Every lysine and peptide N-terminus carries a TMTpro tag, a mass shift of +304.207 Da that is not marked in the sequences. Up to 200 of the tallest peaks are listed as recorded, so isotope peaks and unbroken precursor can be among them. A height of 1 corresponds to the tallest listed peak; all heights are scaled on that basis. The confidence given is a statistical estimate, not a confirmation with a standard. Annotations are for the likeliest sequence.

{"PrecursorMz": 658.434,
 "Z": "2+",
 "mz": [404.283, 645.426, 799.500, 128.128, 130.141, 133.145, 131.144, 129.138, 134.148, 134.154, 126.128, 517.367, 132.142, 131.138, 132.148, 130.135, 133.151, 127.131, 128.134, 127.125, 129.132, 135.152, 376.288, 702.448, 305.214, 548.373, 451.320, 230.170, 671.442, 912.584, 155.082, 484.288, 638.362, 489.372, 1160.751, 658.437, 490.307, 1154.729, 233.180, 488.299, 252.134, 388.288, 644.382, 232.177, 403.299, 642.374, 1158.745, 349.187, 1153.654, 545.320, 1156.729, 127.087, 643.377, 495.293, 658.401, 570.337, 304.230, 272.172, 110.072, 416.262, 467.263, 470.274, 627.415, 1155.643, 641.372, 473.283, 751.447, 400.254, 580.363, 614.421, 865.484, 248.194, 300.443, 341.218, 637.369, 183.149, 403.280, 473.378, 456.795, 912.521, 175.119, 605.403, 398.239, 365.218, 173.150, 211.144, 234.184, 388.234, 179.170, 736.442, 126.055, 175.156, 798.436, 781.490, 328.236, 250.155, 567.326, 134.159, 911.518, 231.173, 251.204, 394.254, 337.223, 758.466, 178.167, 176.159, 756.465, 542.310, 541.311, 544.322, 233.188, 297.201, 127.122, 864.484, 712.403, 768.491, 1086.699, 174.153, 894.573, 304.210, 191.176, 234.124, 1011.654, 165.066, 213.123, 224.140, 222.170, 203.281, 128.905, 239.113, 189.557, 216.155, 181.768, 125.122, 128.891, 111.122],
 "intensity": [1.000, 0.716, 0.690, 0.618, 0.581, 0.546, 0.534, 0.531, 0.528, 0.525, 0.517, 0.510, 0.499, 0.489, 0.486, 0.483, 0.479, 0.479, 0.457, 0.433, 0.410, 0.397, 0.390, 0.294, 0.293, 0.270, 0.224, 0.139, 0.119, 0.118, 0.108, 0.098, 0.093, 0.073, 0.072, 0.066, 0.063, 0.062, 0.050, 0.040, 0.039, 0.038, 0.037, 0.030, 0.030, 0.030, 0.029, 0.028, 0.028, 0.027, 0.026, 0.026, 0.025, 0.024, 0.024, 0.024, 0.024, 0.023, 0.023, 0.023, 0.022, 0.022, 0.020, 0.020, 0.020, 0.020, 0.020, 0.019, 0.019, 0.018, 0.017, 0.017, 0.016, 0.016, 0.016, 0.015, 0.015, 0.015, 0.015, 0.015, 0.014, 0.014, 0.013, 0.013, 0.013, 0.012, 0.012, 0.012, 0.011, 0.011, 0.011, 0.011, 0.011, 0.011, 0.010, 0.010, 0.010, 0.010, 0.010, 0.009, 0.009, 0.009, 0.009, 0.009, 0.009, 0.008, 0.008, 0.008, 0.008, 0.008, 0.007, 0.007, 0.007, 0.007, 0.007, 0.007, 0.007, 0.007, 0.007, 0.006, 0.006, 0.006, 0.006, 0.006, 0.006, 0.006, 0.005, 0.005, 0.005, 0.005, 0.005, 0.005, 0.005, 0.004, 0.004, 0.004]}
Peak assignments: y1 +K 451.320; y2 +P 548.373; y3 +P 645.426; y4 +G 702.448; y5 +P 799.500; y5++ 400.254; y6 +L 912.584; y6++ 456.795; b1 +V 404.283; b2 +L 517.367; b3 +P 614.421; b4 +G 671.442; b5 +P 768.491; y3-H2O 627.415; a1 376.288; a2 489.372; precursor++ 658.437; int. PG-CO 127.087; int. PG 155.082; int. LP-CO 183.149; int. LP 211.144; int. PGP 252.134; int. PGPP 349.187; int. LPGP 365.218; whole tag 305.214; tag reporter 126.128; tag reporter 127.122; tag reporter 127.125; tag reporter 127.131; tag reporter 128.128; tag reporter 128.134; tag reporter 129.132; tag reporter 129.138; tag reporter 130.135; tag reporter 130.141; tag reporter 131.138; tag reporter 131.144; tag reporter 132.142; tag reporter 132.148; tag reporter 133.145; tag reporter 133.151; tag reporter 134.148; tag reporter 134.154; tag reporter 134.159; tag reporter 135.152
Possible peptides:
1) VLPGPPK (near certain, 99%)
PTMs: only the fixed ones; Calculated mass: 1314.8521 Da; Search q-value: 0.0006; Source protein: Titin (TTN, Q8WZ42); Position in protein: 24744-24750; Taxon: Homo sapiens; Cleavage: one end was not made by the enzyme; Residues whose order the peaks leave open: none

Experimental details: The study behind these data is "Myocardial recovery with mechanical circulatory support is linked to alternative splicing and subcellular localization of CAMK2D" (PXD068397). Sample: Homo sapiens. Enzymatic digestion was performed using trypsin. Acquisition was done on Q Exactive HF-X. Note that fragments of known charge are reported as if singly charged.